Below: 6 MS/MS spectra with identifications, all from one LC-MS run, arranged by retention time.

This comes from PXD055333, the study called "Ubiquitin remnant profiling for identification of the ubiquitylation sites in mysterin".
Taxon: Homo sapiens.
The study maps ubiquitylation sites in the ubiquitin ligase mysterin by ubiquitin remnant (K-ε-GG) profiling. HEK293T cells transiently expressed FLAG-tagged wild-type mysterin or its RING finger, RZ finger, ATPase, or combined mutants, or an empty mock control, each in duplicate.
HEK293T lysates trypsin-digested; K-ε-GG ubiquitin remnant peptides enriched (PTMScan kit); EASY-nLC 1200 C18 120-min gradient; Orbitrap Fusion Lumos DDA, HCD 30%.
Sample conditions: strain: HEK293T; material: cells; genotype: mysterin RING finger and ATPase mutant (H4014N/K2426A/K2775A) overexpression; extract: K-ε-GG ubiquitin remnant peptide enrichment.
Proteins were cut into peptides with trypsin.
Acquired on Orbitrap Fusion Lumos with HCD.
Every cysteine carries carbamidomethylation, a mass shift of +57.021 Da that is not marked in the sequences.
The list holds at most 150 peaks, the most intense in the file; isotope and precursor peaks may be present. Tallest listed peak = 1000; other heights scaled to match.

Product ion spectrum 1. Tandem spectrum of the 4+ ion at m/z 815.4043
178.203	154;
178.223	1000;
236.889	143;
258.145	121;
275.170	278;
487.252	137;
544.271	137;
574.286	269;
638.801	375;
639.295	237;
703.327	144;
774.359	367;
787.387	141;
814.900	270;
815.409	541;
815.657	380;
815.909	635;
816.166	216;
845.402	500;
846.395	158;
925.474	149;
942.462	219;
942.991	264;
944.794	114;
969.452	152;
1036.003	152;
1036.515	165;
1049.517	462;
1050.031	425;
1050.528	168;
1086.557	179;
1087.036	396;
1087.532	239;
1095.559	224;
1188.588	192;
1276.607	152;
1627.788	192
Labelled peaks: 258.15: b2 | 275.17: y2 | 487.25: y4 | 544.27: y9^2+ | 574.29: y5 | 638.80: b11^2+ | 703.33: y6 | 774.36: y7 | 815.41: precursor^4+ | 815.66: precursor^4+ isotope | 815.91: precursor^4+ 2nd isotope | 816.17: precursor^4+ 3rd isotope | 845.40: y8 | 942.46: y17^2+ | 1036.00: b19^2+ | 1049.52: y19^2+ | 1086.56: b20^2+ | 1188.59: y10 | 1276.61: b11 | 1627.79: y14
Best candidate: KESKEEETSIDVAGKPNEVTK[GG]AAESPDQK, probability 0.90
Precursor mass error: -0.6 ppm | Share of listed intensity explained: 56% | Protein's organism: Homo sapiens

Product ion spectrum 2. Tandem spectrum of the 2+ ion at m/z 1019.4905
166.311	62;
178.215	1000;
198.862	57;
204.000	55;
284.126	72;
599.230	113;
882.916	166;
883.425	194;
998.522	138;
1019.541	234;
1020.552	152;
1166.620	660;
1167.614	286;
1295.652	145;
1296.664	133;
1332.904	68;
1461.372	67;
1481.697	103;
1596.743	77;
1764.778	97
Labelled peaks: 599.23: int. PADGEE | 882.92: y18^2+ | 883.43: y18^2+ isotope | 998.52: y10 | 1166.62: y12 | 1167.61: y12 isotope | 1295.65: y13 | 1296.66: y13 isotope | 1481.70: y15 | 1596.74: y16
Best candidate: ATTPADGEEPAPEAEALAAAR, probability 0.90
Precursor mass error: +0.7 ppm | Share of listed intensity explained: 52% | Protein's organism: Homo sapiens

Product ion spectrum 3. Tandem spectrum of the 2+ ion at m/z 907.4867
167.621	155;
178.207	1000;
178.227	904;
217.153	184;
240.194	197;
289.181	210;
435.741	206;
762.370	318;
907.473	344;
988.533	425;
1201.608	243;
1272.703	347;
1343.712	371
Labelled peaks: 762.37: y7 | 988.53: y9 | 1272.70: y12 | 1343.71: y13
Best candidate: DIK[GG]AANVLLSEQGDVK, probability 0.90
Precursor mass error: +0.4 ppm | Share of listed intensity explained: 30%

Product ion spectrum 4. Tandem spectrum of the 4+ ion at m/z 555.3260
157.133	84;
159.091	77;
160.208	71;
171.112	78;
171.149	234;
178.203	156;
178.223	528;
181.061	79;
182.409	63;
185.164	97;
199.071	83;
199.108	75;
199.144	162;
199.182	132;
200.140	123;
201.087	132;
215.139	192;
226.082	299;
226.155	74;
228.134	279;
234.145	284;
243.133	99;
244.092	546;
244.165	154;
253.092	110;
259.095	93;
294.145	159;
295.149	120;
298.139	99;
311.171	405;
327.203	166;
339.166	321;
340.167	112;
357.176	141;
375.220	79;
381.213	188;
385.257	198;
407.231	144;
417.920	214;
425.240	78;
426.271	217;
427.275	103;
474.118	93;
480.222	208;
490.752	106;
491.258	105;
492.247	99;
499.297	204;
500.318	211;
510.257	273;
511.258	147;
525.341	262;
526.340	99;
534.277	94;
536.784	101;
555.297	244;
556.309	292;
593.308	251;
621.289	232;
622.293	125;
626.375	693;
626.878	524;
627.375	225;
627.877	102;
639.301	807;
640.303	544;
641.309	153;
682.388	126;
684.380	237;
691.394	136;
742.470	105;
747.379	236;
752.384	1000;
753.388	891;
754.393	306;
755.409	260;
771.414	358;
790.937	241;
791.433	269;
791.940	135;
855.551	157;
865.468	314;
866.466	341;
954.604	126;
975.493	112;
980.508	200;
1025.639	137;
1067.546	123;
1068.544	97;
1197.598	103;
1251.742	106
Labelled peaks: 171.15: a2 | 199.14: b2 | 226.16: y2-18 | 244.17: y2 | 298.14: int. PEA | 327.20: int. VVQ | 417.92: y11^3+ | 426.27: b4 | 427.28: b4 isotope | 499.30: int. K[GG]GAK | 500.32: y5 | 525.34: b5 | 526.34: b5 isotope | 626.38: y11^2+ | 626.88: y11^2+ isotope | 627.38: y11^2+ 2nd isotope | 627.88: y11^2+ 3rd isotope | 682.39: y12-17^2+ | 691.39: b19^3+ | 755.41: y13^2+ | 790.94: y14^2+ | 791.43: y14^2+ isotope | 791.94: y14^2+ 2nd isotope | 855.55: y7 | 954.60: y8 | 1025.64: y9 | 1251.74: y11
Best candidate: VVVQVLAEEPEAVLK[GG]GAKPK, probability 0.90 or VVVQVLAEEPEAVLKGAK[GG]PK, probability 0.05
Localization is not certain.
Precursor mass error: +0.7 ppm | Share of listed intensity explained: 28% | Protein's organism: Homo sapiens
Likely also present: ENILEEFSK, 2+, precursor 554.78. Ions: 234.15: y2 | 244.09: b2 | 357.18: b3 | 381.21: y3 | 510.26: y4 | 639.30: y5 | 752.38: y6 | 865.47: y7

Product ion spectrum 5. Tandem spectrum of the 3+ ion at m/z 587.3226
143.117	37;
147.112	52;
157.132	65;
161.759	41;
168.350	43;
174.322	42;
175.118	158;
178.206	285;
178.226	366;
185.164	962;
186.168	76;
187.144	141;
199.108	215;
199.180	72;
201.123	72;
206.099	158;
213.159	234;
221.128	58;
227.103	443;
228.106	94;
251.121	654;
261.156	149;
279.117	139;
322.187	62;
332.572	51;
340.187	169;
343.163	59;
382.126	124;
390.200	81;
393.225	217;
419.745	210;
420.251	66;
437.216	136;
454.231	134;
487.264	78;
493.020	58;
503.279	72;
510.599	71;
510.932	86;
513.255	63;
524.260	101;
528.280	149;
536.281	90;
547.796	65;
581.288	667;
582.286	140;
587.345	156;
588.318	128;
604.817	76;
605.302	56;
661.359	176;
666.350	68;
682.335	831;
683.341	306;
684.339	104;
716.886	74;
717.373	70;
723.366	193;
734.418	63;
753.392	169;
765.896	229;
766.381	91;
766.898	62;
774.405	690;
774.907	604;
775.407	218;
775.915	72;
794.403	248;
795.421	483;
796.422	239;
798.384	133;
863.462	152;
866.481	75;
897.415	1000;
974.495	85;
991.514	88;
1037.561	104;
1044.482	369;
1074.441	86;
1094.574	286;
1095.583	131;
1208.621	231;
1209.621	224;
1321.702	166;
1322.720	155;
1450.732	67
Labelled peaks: 175.12: y1 | 185.16: a2 | 186.17: a2 isotope | 199.11: int. PE-28 | 213.16: b2 | 227.10: int. PE | 228.11: int. PE isotope | 322.19: y2 | 340.19: int. IPE | 393.23: y3 | 454.23: int. PELN | 524.26: y4 | 547.80: y9^2+ | 581.29: y5 | 604.82: y10^2+ | 661.36: y11^2+ | 682.34: y6 | 683.34: y6 isotope | 684.34: y6 2nd isotope | 716.89: y12-18^2+ | 717.37: y12-17^2+ | 753.39: int. PELNGK[GG] | 765.90: y13-17^2+ | 774.41: y13^2+ | 774.91: y13^2+ isotope | 775.41: y13^2+ 2nd isotope | 775.92: y13^2+ 3rd isotope | 795.42: y7 | 796.42: y7 isotope | 1037.56: y8 | 1094.57: y9 | 1095.58: y9 isotope | 1208.62: y10 | 1209.62: y10 isotope | 1321.70: y11 | 1450.73: y12
Best candidate: VIPELNGK[GG]LTGMAFR, probability 0.99
Precursor mass error: +0.5 ppm | Share of listed intensity explained: 56% | Protein's organism: Homo sapiens

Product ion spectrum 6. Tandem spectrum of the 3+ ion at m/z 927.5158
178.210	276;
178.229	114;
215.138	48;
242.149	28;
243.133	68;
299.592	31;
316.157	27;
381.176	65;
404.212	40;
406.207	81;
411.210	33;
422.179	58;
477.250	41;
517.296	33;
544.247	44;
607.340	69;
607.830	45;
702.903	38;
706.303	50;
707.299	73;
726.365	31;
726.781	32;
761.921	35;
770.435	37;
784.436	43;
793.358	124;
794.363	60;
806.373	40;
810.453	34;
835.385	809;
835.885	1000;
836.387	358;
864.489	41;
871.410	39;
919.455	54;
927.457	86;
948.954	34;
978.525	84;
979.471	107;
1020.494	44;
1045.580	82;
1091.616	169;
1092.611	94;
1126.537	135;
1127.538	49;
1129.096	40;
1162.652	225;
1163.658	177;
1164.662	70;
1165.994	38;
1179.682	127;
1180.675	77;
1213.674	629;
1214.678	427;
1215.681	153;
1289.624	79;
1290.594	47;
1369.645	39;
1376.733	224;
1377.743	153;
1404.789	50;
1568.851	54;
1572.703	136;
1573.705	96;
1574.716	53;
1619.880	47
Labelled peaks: 242.15: int. LGA | 404.21: y4 | 517.30: y5 | 607.34: y12^2+ | 702.90: b13^2+ | 784.44: b14^2+ | 864.49: b9 | 978.53: b10 | 1045.58: y10 | 1091.62: b11 | 1092.61: b11 isotope | 1162.65: b12 | 1163.66: b12 isotope | 1164.66: b12 2nd isotope | 1213.67: y12 | 1214.68: y12 isotope | 1215.68: y12 2nd isotope | 1376.73: y13 | 1377.74: y13 isotope | 1404.79: b13
Best candidate: LIAHAGSLTNLAK[GG]YPASTVQILGAEK, probability 0.90
Precursor mass error: +0.8 ppm | Share of listed intensity explained: 36% | Protein's organism: Homo sapiens